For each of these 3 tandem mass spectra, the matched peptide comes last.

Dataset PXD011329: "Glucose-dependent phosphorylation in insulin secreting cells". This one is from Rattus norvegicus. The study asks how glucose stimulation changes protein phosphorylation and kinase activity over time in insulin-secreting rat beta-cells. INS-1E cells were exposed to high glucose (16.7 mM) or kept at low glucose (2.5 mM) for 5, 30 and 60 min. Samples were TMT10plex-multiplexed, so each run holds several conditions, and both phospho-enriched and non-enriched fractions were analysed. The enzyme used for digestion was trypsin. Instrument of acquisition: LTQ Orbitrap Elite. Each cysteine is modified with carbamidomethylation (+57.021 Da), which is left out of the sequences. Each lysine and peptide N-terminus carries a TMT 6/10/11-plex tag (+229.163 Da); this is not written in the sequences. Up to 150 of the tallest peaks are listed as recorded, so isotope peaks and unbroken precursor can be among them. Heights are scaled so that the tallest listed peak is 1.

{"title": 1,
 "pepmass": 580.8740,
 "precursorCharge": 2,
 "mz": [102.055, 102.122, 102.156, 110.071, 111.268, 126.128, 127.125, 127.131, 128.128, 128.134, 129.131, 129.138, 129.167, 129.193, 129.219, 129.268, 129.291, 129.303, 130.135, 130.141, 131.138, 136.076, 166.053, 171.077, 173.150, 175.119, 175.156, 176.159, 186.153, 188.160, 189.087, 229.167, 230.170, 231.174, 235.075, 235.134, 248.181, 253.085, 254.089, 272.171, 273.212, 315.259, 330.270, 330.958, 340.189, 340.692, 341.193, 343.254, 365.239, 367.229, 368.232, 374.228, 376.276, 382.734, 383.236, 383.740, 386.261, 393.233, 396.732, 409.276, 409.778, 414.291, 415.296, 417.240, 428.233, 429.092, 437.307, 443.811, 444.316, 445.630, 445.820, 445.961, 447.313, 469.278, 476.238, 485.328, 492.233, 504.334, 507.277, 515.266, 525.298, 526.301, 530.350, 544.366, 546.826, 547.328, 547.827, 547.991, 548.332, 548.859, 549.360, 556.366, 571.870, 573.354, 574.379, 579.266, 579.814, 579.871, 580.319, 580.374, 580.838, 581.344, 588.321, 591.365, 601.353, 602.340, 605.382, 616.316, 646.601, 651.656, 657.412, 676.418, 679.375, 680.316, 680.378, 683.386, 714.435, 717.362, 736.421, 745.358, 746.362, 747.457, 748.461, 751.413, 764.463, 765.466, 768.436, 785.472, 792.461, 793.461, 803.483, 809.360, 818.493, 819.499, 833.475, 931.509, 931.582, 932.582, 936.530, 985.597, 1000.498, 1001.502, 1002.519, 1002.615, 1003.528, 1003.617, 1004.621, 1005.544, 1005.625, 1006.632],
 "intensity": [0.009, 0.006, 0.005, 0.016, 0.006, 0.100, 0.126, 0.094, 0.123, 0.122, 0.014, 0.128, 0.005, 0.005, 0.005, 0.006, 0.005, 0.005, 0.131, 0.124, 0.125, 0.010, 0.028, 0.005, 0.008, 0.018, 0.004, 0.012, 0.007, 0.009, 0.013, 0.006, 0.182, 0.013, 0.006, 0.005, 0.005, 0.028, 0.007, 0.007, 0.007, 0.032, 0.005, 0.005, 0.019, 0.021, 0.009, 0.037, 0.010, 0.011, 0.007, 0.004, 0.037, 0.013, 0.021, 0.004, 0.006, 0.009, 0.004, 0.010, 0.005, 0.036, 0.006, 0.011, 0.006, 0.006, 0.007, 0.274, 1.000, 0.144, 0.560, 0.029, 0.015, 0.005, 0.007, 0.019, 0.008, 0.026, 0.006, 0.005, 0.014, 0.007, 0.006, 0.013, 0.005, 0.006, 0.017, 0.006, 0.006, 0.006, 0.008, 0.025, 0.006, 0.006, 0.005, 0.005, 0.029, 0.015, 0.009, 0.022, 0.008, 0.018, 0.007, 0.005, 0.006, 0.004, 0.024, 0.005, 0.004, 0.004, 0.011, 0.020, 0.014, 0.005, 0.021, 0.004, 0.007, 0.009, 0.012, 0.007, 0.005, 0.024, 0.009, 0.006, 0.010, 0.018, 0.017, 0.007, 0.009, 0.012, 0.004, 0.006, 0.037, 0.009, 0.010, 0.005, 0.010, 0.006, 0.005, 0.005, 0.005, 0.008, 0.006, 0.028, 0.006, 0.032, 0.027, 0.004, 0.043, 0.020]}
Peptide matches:
#1 LAAATGAK (confidence 90%)
Elemental formula: C46[13C]8H95N11[15N]2O14 | Error: +0.3 ppm
Fragment annotation:
ion	m/z
y1	376.276
y2	447.313
y3	504.334
y4	605.382
y5	676.418
y6	747.457
y6^2+	374.228
y7	818.493
b1	343.254
b2	414.291
b3	485.328
b4	556.366
b5	657.412
b6	714.435
b7	785.472
a1	315.259
prec-18^2+	571.870
tag ion	230.170
reporter	126.128
reporter	127.125
reporter	127.131
reporter	128.128
reporter	128.134
reporter	129.131
reporter	129.138
reporter	130.135
reporter	130.141
reporter	131.138
tag ion isotope	231.174
b2 isotope	415.296
y6 isotope	748.461
y7 isotope	819.499

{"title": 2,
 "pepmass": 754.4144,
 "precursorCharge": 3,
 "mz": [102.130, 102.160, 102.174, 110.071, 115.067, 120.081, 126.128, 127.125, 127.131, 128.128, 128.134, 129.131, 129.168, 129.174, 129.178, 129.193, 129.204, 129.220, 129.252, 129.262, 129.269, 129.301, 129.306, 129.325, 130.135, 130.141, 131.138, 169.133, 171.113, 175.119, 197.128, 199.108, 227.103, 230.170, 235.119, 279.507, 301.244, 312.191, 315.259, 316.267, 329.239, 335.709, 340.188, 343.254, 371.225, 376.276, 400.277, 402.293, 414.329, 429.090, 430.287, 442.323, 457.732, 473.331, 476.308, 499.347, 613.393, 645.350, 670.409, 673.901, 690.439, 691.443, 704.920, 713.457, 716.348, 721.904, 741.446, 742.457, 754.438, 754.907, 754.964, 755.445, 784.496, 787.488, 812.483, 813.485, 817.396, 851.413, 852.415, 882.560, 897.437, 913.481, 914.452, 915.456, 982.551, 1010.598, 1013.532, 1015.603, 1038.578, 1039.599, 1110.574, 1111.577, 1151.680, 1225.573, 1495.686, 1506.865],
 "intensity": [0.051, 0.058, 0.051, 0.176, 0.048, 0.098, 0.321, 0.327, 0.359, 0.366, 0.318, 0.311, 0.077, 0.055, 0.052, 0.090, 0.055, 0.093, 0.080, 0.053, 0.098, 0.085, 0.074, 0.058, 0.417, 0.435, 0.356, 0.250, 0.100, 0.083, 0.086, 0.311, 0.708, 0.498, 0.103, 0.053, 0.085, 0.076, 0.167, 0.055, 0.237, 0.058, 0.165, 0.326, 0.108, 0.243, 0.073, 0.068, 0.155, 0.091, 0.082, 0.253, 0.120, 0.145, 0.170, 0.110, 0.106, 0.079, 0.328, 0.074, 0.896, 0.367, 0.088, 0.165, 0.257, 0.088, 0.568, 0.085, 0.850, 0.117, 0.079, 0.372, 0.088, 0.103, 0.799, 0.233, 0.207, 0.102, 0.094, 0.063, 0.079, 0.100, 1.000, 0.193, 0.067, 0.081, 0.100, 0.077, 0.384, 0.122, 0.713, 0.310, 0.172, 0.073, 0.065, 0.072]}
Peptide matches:
#1 GIVNGAAPELPVPTGGPMAGAR (confidence 98%)
Elemental formula: C96[13C]4H166N27[15N]O29S | Error: +0.6 ppm
Fragment annotation:
ion	m/z
y1	175.119
y8	716.348
y9	817.396
y10	914.452
y10^2+	457.732
y11	1013.532
y12	1110.574
b2	400.277
b3	499.347
b4	613.393
b5	670.409
b6	741.446
b7	812.483
b9	1038.578
b10	1151.680
y2-17^2+	115.067
y10-17	897.437
internal-PV-28	169.133
internal-PT-28	171.113
internal-PV	197.128
internal-PT	199.108
internal-PE	227.103
internal-PEL	340.188
tag ion	230.170
reporter	126.128
reporter	127.125
reporter	127.131
reporter	128.128
reporter	128.134
reporter	129.131
reporter	130.135
reporter	130.141
reporter	131.138
b6 isotope	742.457
b7 isotope	813.485
y10 isotope	915.456
y12 isotope	1111.577

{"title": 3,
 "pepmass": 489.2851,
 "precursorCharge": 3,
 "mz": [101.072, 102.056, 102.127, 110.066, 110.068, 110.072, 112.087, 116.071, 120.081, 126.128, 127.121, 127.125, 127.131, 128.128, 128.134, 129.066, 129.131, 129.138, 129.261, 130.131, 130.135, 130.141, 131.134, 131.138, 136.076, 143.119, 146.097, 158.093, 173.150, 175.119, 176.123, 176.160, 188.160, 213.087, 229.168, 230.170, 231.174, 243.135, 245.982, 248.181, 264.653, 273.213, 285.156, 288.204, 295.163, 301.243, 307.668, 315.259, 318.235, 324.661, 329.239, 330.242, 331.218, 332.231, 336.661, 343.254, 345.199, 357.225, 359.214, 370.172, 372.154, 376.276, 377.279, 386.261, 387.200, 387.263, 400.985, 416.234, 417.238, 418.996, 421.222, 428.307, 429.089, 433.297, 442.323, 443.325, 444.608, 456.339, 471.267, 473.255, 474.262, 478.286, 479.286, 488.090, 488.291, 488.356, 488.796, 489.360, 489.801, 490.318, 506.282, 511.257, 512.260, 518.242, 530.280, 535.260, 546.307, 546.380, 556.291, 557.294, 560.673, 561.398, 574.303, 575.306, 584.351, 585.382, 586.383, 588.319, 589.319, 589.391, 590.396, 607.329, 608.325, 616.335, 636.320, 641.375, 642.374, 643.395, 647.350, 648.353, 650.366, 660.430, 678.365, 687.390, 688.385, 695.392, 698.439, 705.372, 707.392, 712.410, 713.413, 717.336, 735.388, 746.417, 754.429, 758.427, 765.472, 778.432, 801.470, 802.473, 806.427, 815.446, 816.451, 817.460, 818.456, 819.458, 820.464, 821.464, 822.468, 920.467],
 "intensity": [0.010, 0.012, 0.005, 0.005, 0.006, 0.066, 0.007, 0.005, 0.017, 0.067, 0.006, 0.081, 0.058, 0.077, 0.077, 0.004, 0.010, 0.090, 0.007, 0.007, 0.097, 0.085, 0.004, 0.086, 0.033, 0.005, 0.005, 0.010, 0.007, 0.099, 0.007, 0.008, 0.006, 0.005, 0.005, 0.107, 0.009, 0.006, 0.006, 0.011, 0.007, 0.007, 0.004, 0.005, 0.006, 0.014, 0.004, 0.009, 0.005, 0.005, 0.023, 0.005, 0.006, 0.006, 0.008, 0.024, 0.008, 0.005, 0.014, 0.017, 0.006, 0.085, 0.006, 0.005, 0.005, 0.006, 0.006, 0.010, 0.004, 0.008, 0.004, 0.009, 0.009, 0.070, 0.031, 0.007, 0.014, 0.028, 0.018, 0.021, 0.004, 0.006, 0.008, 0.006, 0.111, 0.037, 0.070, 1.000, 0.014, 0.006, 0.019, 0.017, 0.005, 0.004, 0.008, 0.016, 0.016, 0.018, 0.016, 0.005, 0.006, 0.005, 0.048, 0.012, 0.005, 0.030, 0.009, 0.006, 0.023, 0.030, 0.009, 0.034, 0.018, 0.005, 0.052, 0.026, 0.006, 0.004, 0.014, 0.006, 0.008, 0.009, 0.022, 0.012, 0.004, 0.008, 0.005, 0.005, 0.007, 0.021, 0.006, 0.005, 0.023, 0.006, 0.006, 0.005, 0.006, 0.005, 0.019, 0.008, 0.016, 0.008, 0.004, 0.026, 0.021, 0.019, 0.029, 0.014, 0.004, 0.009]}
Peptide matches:
#1 EFTAQNLGK (confidence 99%)
Elemental formula: C60[13C]8H110N14[15N]2O19 | Error: -0.5 ppm
Fragment annotation:
ion	m/z
y1	376.276
y2	433.297
y3	546.380
y4	660.430
b1	359.214
b2	506.282
b3	607.329
b4	678.365
b5	806.427
b6	920.467
y4-17	643.395
b3-18	589.319
a1	331.218
a2	478.286
a5	778.432
internal-NLG	285.156
immonium Q	101.072
immonium E	102.056
immonium F	120.081
tag ion	230.170
reporter	126.128
reporter	127.121
reporter	127.125
reporter	127.131
reporter	128.128
reporter	128.134
reporter	129.131
reporter	129.138
reporter	130.131
reporter	130.135
reporter	130.141
reporter	131.134
reporter	131.138
tag ion isotope	231.174
y1 isotope	377.279